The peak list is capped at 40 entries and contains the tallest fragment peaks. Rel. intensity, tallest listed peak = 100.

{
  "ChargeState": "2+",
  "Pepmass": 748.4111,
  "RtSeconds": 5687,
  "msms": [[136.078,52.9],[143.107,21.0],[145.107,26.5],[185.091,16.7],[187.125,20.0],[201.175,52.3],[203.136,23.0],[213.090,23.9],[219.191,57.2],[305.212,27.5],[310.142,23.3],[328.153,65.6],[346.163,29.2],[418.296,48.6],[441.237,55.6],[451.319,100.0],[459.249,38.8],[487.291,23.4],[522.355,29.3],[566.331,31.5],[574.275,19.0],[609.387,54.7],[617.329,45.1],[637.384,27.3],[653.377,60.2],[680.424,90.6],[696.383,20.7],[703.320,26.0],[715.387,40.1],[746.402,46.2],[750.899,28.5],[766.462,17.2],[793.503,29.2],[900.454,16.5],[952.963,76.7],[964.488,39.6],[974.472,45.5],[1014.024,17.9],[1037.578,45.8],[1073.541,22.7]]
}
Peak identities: y1 at 451.319, y2 at 522.355, y3 at 609.387, y4 at 680.424, y5 at 793.503, y7 at 1037.578, b3 at 346.163, b4 at 459.249, b5 at 574.275, b6 at 703.320, b9 at 974.472, b3-H2O at 328.153, b4-H2O at 441.237, whole tag at 305.212
Potential peptides:
  [Acetyl]-TTTLDEIASAK[iTRAQ8plex] (0.50)
  [Acetyl]-TTTIDEIASAK[iTRAQ8plex] (0.50)
Neutral mass: 1494.808 Da

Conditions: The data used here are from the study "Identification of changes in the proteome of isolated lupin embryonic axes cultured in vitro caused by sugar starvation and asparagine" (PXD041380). Species in the dataset: Lupinus albus and Lupinus mutabilis. The sample: material: embryonic axes; time: 96 h in vitro culture; medium: Heller medium. Digestion enzyme: trypsin. MS instrument: Q Exactive.